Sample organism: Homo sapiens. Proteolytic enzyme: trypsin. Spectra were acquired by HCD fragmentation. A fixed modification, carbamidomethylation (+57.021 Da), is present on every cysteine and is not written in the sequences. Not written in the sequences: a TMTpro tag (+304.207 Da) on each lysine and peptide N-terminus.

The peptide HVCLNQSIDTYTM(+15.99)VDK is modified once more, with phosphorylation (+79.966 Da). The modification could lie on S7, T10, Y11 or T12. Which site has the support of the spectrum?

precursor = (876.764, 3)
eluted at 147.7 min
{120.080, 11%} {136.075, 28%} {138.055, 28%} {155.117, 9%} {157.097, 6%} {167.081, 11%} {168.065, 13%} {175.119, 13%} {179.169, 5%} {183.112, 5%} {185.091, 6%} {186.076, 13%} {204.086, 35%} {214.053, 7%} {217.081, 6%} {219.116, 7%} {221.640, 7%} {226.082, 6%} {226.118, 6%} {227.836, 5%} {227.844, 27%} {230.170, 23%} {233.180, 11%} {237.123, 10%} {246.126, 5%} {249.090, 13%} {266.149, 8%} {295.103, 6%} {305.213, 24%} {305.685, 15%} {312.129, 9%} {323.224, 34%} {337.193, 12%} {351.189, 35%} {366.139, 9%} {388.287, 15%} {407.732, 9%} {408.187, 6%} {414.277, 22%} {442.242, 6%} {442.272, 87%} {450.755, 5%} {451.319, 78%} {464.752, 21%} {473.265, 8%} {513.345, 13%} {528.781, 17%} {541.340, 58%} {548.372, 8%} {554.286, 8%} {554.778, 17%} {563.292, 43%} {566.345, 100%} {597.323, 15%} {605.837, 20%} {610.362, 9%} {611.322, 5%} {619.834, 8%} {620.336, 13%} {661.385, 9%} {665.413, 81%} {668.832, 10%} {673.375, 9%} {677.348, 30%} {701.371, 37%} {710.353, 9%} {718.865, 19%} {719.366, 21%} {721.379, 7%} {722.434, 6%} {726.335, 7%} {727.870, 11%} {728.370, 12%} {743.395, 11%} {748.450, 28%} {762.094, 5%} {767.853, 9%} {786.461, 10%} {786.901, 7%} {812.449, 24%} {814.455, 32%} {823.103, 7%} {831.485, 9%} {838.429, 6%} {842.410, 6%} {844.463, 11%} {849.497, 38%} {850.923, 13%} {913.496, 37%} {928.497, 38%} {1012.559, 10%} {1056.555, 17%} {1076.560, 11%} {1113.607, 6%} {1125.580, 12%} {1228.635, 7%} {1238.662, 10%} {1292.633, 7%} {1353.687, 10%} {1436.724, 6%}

Evidence: b9++ at 726.335 and y8 at 1292.633. Fits S7. Does not fit T10. For b9++ at 726.335, y6 at 1076.560 and y8 at 1292.633, S7 gives a match and placement on Y11 gives none. The assignment to S7 agrees with y5 at 913.496, y6 at 1076.560 and y8 at 1292.633, while the assignment to T12 does not. The residue carrying it is S7: HVCLNQS(+79.97)IDTYTM(+15.99)VDK.

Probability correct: 99%
Interpreted peaks: y2 (566.345) | b1 (442.272) | y3 (665.413) | y1 (451.319) | b2 (541.340) | b7-H3PO4++ (563.292) | y5-CH4SO (849.497) | b5 (928.497) | b3 (701.371) | y5 (913.496) | b3++ (351.189) | b4 (814.455) | b9-H3PO4++ (677.348) | Imm-Y (136.075) | y4-CH4SO (748.450) | y4 (812.449) | cleaved tag (305.213) | a1 (414.277) | b5++ (464.752) | b6++ (528.781) | b6 (1056.555) | a2 (513.345) | int TM(+15.99) (249.090) | b7-H3PO4 (1125.580) | b10-H3PO4++ iso1 (728.370) | y6 (1076.560) | b10-H3PO4++ (727.870) | a4 (786.461) | y6-CH4SO (1012.559) | b9-H3PO4 (1353.687) | b8-H3PO4 (1238.662) | b10-H2O++ (767.853) | b4++ (407.732) | a3 (673.375) | b8-H3PO4++ (619.834) | y8 (1292.633) | y8-CH4SO (1228.635) | b1++ (221.640) | b9++ (726.335) | int DT (217.081) | y7-CH4SO (1113.607)